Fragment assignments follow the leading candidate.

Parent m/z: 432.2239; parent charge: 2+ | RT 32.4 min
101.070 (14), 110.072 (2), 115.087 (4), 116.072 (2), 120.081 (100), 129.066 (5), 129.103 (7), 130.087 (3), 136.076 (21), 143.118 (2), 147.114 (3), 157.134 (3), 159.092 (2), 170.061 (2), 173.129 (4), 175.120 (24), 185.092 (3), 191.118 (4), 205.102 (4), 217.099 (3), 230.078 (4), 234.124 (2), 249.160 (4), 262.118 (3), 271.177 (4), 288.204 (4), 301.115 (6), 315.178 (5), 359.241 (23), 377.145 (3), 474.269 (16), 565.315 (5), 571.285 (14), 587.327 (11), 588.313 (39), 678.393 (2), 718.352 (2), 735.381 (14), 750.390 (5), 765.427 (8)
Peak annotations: a2 = 101.070 | immonium F = 120.081 | b2 = 129.066 | y1 = 175.120 | ND internal = 230.078 | FN-CO internal = 234.124 | FN internal = 262.118 | y2-NH3 = 271.177 | y2 = 288.204 | NDA internal = 301.115 | y3 = 359.241 | FND internal = 377.145 | y4 = 474.269 | y5-NH3 = 571.285 | y5 = 588.313 | y6-NH3 = 718.352 | y6 = 735.381
Plausible peptides:
  GAFNDAIR (99%)
Chemical formula: C37H58N12O12
Explained intensity: 72%
Bond coverage: 6 of 7
Protein: Tetratricopeptide repeat protein (FUT82_11740, A0A0B7H223)
Order not fixed by the main ion series: G1-A2

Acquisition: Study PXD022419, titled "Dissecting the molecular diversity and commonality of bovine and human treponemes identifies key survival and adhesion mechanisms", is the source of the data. Sample conditions: material: cell pellet. Digestion enzyme: trypsin. Measurements were performed with Q Exactive as the instrument.